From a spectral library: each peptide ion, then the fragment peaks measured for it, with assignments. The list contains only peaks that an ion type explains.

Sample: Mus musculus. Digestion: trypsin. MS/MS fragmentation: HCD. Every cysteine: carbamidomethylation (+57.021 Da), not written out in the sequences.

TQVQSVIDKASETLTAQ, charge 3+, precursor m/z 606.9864
[1158.605,28][y11-H2O] [1140.594,26][b11-NH3]
[1070.583,29][b10] [931.475,24][y9-NH3]
[871.451,19][b8] [756.424,17][b7]
[685.853,17][b13-H2O++ iso1] [685.352,17][b13-H2O++]
[643.833,21][b12++] [643.343,31][b6]
[625.332,30][b6-H2O] [544.273,35][b5]
[526.262,24][b5-H2O] [457.241,55][b4]
[428.250,16][QSVI internal] [329.182,150][b3]
[319.161,40][y3] [315.167,35][VQS internal]
[297.156,38][VQS-H2O internal] [244.129,19][DK internal]
[230.114,600][b2] [228.134,72][QV internal]
[218.114,343][y2] [215.140,26][TL internal]
[213.087,20][b2-NH3] [212.103,35][b2-H2O]
[202.119,38][a2] [201.087,121][y2-NH3]
[200.103,24][y2-H2O] [197.129,34][TL-H2O internal]
[187.144,36][TL-CO internal] [187.108,19][SV internal]
[173.092,54][TA internal] [147.077,999][y1]
[145.097,43][TA-CO internal] [130.050,483][y1-NH3]
[102.055,43][immonium E] [101.071,80][immonium Q]
How sure: 0.99

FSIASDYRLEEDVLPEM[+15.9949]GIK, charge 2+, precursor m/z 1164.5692
[1864.903,57][b16] [1638.806,443][b14]
[1610.811,126][a14] [1525.722,111][b13]
[1426.652,183][b12] [1311.625,34][b11]
[1182.582,35][b10] [1156.073,55][parent-NH3++]
[1155.575,29][parent-H2O++] [1133.079,999][parent-CH4SO++ iso1]
[1132.578,618][parent-CH4SO++] [940.455,22][b8]
[902.504,43][y8] [854.437,75][y14++]
[838.505,36][y8-CH4SO] [822.438,81][y14-CH4SO++]
[803.435,48][y7] [739.437,45][y7-CH4SO]
[713.830,41][b12++] [690.351,333][y6]
[672.341,26][y6-H2O] [626.352,330][y6-CH4SO]
[544.245,45][PEM[+15.9949]GI internal] [464.255,74][y4]
[457.230,28][EDVL internal] [431.161,66][PEM[+15.9949]G internal]
[400.256,89][y4-CH4SO] [374.139,53][PEM[+15.9949] internal]
[330.182,34][b3-H2O] [328.188,20][DVL internal]
[317.219,84][y3] [260.198,34][y2]
[235.108,23][b2] [147.113,93][y1]
[130.087,42][y1-NH3] [129.102,42][y1-H2O]
[120.081,22][immonium F]
How sure: 0.90